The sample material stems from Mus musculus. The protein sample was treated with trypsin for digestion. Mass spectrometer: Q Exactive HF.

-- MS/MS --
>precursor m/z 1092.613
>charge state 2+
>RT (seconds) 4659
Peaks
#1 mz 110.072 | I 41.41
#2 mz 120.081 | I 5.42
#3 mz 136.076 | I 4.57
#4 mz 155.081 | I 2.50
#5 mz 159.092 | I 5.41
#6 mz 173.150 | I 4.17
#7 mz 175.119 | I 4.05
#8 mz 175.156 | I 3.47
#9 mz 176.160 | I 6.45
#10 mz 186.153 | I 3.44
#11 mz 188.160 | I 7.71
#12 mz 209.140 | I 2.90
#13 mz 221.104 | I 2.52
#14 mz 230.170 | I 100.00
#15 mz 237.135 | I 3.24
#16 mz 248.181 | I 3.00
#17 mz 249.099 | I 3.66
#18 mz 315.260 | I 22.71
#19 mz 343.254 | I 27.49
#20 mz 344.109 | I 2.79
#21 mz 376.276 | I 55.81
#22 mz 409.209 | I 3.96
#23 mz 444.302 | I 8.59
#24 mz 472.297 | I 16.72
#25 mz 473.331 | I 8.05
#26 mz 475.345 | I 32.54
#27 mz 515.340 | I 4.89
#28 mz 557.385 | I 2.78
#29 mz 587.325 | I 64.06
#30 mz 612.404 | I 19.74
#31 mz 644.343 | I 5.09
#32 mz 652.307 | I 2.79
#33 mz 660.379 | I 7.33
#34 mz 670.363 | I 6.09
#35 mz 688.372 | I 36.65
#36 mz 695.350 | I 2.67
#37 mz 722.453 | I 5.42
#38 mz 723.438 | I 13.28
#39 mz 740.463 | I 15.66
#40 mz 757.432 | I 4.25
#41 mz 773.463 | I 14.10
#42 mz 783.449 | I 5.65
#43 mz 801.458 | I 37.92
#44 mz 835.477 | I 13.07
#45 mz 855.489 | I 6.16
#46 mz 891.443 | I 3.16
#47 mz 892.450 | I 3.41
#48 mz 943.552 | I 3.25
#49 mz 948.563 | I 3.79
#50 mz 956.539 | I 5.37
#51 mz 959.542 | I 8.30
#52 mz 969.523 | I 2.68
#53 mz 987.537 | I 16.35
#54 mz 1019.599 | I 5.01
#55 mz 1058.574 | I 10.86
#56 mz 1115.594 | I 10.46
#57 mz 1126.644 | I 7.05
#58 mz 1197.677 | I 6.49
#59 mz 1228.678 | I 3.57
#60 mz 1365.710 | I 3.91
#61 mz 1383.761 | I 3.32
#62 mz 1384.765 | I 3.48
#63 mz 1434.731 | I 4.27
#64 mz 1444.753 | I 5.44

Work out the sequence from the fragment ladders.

Neutral mass 2183.211 Da (precursor m/z 1092.613, 2+).

y ions, from the C-terminus, starting at water plus a proton (19.018):
y1 376.276: +357.258 = K(+229.16)
y2 475.345: +99.069 = V
y3 612.404: +137.059 = H
y4 740.463: +128.059 = Q
y5 855.489: +115.026 = D
y6 956.539: +101.050 = T
y8 1126.644: +170.105 = a gap that fits A + V, or G + L/I (order open)
y9 1197.677: +71.033 = A
y10 1383.761: +186.084 = W
Spacing between the final y ion and MH+: 800.46 = an unread stretch

Reading the b ions from the N-terminus, with a proton (1.007) as the start:
b1 343.254: +342.247 = L/I with the terminal +229.16
b2 472.297: +129.043 = E
b3 587.325: +115.028 = D
b4 688.372: +101.047 = T
b5 801.458: +113.086 = L/I
b6 987.537: +186.079 = W
b7 1058.574: +71.037 = A
b8 1115.594: +57.020 = G
b9 1228.678: +113.084 = L/I
b11 1444.753: +216.075 = a gap that fits D + T, or E + S (order open)

It matches [TMT6plex]-LEDTLWAGLTDQHVK[TMT6plex], which is 2183.199 Da by calculation. The masses do not tell L from I, so that choice is not read from the ladders.

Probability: 99%
Annotation: 110.072 [imm(H)], 159.092 [imm(W)], 209.140 [int(HV-CO)], 230.170 [tag ion], 237.135 [int(HV)], 315.260 [a1], 343.254 [b1], 376.276 [y1], 444.302 [a2], 472.297 [b2], 475.345 [y2], 587.325 [b3], 612.404 [y3], 660.379 [a4], 670.363 [b4-H2O], 688.372 [b4], 722.453 [y4-H2O], 723.438 [y4-NH3], 740.463 [y4], 773.463 [a5], 783.449 [b5-H2O], 801.458 [b5], 855.489 [y5], 956.539 [y6], 959.542 [a6], 969.523 [b6-H2O], 987.537 [b6], 1058.574 [b7], 1115.594 [b8], 1126.644 [y8], 1197.677 [y9], 1228.678 [b9], 1383.761 [y10], 1384.765 [y10 M+1], 1444.753 [b11]